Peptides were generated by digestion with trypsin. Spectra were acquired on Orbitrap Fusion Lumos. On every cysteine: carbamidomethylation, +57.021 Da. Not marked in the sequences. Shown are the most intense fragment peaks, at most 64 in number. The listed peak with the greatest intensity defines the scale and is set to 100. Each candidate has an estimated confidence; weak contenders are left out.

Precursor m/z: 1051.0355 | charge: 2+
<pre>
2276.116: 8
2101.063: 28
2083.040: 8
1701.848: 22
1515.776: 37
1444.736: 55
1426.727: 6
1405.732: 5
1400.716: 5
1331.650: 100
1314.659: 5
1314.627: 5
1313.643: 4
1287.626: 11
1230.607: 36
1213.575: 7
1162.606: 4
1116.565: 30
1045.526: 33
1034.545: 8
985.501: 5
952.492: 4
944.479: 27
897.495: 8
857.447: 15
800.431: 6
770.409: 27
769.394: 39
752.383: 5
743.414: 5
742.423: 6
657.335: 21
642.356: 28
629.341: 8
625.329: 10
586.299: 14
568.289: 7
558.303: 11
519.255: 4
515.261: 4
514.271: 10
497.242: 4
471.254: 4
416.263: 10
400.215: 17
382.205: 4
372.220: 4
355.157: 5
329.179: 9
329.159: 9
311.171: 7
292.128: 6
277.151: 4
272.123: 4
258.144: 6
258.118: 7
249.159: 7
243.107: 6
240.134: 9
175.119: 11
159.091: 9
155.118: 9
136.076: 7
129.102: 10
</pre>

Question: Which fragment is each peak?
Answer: 175.119 = y1 +R, 416.263 = y3 +QI, 642.356 = y5 +PE, 800.431 = y7 +GT, 857.447 = y8 +G, 944.479 = y9 +S, 1045.526 = y10 +T, 1116.565 = y11 +A, 1230.607 = y12 +N, 1331.650 = y13 +T, 1444.736 = y14 +I, 1515.776 = y15 +A, 1701.848 = y16 +W, 258.144 = b2 +KE, 329.179 = b3 +A, 400.215 = b4 +A, 586.299 = b5 +W, 657.335 = b6 +A, 985.501 = b9 +ITN, 625.329 = y5-NH3, 1213.575 = y12-NH3, 1313.643 = y13-H2O, 1314.627 = y13-NH3, 1426.727 = y14-H2O, 240.134 = b2-H2O, 311.171 = b3-H2O, 382.205 = b4-H2O, 568.289 = b5-H2O, 372.220 = a4, 558.303 = a5, 629.341 = a6, 2101.063 = precursor, 272.123 = int EAA, 329.159 = int AAW, 159.091 = immonium W

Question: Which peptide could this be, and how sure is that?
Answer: KEAAWAITNATSGGTPEQIR
Confidence: high, 99%

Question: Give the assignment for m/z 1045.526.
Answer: For m/z 1045.526, the assignment is y10: the last 10 residues (TSGGTPEQIR), charge 1+.

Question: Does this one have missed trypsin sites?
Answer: 1 found, after K1.

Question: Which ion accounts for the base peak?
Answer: The identity of the m/z 1331.650 peak is y13: the last 13 residues (TNATSGGTPEQIR), charge 1+.